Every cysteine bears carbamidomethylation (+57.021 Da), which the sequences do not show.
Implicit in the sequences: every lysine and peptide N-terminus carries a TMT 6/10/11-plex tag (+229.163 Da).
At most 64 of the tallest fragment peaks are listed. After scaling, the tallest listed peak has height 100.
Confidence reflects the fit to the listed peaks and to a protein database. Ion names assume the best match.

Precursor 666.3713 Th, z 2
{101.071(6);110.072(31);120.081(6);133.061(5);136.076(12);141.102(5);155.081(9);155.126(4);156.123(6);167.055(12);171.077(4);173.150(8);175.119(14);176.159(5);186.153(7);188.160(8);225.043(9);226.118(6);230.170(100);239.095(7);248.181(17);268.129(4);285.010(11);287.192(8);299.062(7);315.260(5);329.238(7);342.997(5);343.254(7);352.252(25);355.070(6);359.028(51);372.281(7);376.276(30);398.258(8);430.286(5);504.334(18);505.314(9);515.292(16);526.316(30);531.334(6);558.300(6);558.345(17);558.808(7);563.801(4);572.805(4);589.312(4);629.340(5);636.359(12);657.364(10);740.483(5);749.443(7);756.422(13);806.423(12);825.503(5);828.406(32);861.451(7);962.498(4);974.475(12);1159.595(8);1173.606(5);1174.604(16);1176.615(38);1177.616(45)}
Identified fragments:
m/z 376.276: y1
m/z 504.334: y3
m/z 287.192: b1
m/z 828.406: b6
m/z 430.286: y2-NH3
m/z 657.364: precursor-H2O 2+
m/z 120.081: Imm-F
m/z 230.170: tag ion
Putative IDs:
#1 GFSGLDGAK with a sodium ion in place of a proton (+21.982 Da) (unlocalised), long shot, 25%
Neutral mass: 1330.728 Da

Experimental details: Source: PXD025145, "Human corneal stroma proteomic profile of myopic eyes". Derived from Homo sapiens. Lenticule stroma pooled, SDT lysis, FASP trypsin digestion, TMT labelling (6 channels), high-pH reversed-phase fractionation; nano-LC C18, Q Exactive positive mode, data-dependent top-10 HCD. Recorded for this sample: run type: fraction series; material: corneal stroma tissue (surgical lenticule); clinical group: myopia; tmt channels: low myopia (3 pools) and high myopia (3 pools); fraction: fraction 11. Protease: trypsin. Fragmentation was carried out by HCD, with Q Exactive as the instrument.